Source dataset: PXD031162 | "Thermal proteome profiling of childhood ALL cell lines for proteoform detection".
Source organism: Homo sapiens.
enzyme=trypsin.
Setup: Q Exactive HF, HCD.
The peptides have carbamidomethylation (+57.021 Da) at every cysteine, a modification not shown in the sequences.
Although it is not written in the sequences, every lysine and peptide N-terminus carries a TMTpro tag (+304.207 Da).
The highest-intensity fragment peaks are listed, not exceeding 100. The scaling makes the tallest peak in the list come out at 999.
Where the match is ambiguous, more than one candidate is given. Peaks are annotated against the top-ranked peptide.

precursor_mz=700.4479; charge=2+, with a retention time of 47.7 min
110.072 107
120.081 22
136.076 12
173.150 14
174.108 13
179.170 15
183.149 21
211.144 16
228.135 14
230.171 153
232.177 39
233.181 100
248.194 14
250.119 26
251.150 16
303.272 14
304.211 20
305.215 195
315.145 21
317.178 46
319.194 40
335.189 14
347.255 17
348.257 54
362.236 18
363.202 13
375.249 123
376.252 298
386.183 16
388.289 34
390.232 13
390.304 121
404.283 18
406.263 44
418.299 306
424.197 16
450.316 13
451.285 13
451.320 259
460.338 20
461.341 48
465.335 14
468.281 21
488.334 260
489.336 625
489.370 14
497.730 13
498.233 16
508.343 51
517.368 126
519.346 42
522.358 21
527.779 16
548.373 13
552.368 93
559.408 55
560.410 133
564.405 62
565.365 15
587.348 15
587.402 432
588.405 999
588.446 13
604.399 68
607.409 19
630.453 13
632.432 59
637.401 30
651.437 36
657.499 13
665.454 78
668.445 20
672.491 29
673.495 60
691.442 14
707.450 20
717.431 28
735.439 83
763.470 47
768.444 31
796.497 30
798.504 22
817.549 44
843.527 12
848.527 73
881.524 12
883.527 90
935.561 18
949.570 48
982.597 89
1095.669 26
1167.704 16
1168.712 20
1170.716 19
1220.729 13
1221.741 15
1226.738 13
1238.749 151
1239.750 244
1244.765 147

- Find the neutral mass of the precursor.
  1398.881 Da, found by subtracting 1.00728 from the m/z and multiplying the difference by 2.

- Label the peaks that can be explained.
  y1 = 451.32, y2 = 552.37, y3 = 665.45, y4 = 796.50, y5 = 883.53, y6 = 982.60, b1 = 418.30, b2 = 517.37, b3 = 604.40, b4 = 735.44, b5 = 848.53, b6 = 949.57, y4-NH3²⁺ = 390.23, b4-H2O = 717.43, a1 = 390.30, a2 = 489.37, a4 = 707.45, prec-H2O²⁺ = 691.44, whole tag = 305.22

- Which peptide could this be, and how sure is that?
  IVSMLTK
How sure: near certain, 99%

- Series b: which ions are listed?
  b1, b2, b3, b4, b5 and b6.